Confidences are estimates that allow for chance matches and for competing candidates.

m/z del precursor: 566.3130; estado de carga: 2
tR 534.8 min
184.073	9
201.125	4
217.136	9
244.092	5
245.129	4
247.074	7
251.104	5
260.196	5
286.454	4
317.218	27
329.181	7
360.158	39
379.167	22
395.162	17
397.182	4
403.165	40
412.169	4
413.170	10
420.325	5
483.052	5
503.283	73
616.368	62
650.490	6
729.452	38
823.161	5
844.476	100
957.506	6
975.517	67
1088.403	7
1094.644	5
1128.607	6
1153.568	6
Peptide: (+43.01)-LMDLLGEGLK (confident, 99%)
Modified residues: carbamylation on the N-terminus | Calculated monoisotopic mass: 1130.6005 Da | Precursor error: +9.6 ppm | Matched intensity: 76% | Backbone bonds with an ion: 7 of 9 | Protein: Arginine--tRNA ligase, cytoplasmic (RARS1, P54136) | Position in protein: 462-471 | Stretches of unproven order: G6-E7, L9-K10
Annotated peaks:
184.073	9 n/a
201.125	4 n/a
217.136	9 n/a
244.092	5 internal GEG
245.129	4 n/a
247.074	7 internal MD
251.104	5 n/a
260.196	5 y2+
286.454	4 n/a
317.218	27 y3+
329.181	7 n/a
360.158	39 internal MDL
379.167	22 n/a
395.162	17 n/a
397.182	4 n/a
403.165	40 b3+
412.169	4 n/a
413.170	10 n/a
420.325	5 n/a
483.052	5 n/a
503.283	73 y5+
616.368	62 y6+
650.490	6 n/a
729.452	38 y7+
823.161	5 n/a
844.476	100 y8+
957.506	6 y9-H2O+
975.517	67 y9+
1088.403	7 n/a
1094.644	5 n/a
1128.607	6 n/a
1153.568	6 n/a

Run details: Organism of origin: Homo sapiens. The peptides result from digestion with trypsin. Precursor fragmentation: HCD.